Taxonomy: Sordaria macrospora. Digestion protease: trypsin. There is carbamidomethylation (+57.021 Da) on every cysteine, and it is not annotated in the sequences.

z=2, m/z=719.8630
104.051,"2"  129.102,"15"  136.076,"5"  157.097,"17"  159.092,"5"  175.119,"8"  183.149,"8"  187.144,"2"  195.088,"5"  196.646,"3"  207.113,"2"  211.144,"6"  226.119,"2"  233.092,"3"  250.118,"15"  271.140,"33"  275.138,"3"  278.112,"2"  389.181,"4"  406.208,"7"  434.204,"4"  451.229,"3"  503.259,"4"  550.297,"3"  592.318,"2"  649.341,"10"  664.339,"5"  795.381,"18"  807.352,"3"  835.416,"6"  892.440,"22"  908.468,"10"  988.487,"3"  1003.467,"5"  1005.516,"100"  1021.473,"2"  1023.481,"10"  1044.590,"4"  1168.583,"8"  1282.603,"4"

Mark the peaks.
175.119 y1, 451.229 y3, 550.297 y4, 664.339 y5, 795.381 y6, 908.468 y7, 1005.516 y8, 503.259 y8++, 1168.583 y9, 157.097 b2, 271.140 b3, 434.204 b4, 988.487 b9, 129.102 a2, 406.208 a4, 183.149 int(PI-CO), 211.144 int(PI), 250.118 int(NY-CO), 278.112 int(NY), 104.051 immonium M, 136.076 immonium Y

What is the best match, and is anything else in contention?
GVNYPIMNVFER
Confidence in the match: confident, 99%
Alternatives: none close

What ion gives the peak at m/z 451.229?
The identity of the m/z 451.229 peak is y3: the last 3 residues (FER), charge 1+.

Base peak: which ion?
That peak, m/z 1005.516, is y8: the last 8 residues (PIMNVFER), charge 1+.